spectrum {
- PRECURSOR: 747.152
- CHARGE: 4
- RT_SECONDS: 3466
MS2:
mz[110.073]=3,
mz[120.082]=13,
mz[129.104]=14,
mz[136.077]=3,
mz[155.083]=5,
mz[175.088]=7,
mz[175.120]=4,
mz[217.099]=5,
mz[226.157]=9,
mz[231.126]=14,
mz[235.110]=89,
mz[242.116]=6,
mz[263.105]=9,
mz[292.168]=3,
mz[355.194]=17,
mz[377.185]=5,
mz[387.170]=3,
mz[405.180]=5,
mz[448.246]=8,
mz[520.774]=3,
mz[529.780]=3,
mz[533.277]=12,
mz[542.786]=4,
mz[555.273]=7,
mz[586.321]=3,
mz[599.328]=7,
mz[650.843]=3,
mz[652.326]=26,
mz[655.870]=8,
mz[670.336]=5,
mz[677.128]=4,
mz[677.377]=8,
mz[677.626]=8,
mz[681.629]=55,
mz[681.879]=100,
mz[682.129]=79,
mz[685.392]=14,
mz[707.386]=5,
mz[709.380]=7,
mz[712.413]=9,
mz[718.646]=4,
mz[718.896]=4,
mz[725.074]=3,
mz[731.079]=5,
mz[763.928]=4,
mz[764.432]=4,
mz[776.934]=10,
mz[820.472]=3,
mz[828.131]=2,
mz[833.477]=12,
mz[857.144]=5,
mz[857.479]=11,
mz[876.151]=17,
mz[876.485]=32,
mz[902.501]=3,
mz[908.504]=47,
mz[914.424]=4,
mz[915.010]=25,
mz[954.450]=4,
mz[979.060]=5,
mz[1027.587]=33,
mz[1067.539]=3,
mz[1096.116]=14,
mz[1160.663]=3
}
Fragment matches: 175.120 [y1], 709.380 [y5], 355.194 [y5++], 542.786 [y8++], 599.328 [y9++], 655.870 [y10++], 712.413 [y11++], 776.934 [y12++], 833.477 [y13++], 915.010 [y14++], 979.060 [y15++], 1027.587 [y16++], 685.392 [y16+++], 1096.116 [y17++], 731.079 [y17+++], 828.131 [y19+++], 857.144 [y20+++], 876.151 [y21+++], 908.504 [y22+++], 681.629 [y22++++], 263.105 [b2], 954.450 [y7-NH3], 1067.539 [y8-NH3], 914.424 [b8-H2O], 235.110 [a2], 155.083 [internal-PG], 226.157 [internal-PK], 242.116 [internal-PGS], 292.168 [internal-YK], 405.180 [internal-PGSY], 533.277 [internal-PGSYK], 670.336 [internal-PGSYKH], 110.073 [immonium H], 120.082 [immonium F], 136.077 [immonium Y], 681.879 [y22++++ M+1], 682.129 [y22++++ M+2], 857.479 [y20+++ M+1], 876.485 [y21+++ M+1]
ID: DFPGSYKHPKYLELILLFDQSRYR (99%)
PTMs: none
Calculated monoisotopic mass: 2984.5549 Da
Matched intensity: 82%
Cleavages seen: 16 of 23
Measured neutral mass: 2984.579 Da
Residues whose order the peaks leave open: D1-F2, Y6-K7, L17-D19, Q20-Y23

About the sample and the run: Species: Homo sapiens. The digesting enzyme was trypsin. Frag. method: HCD.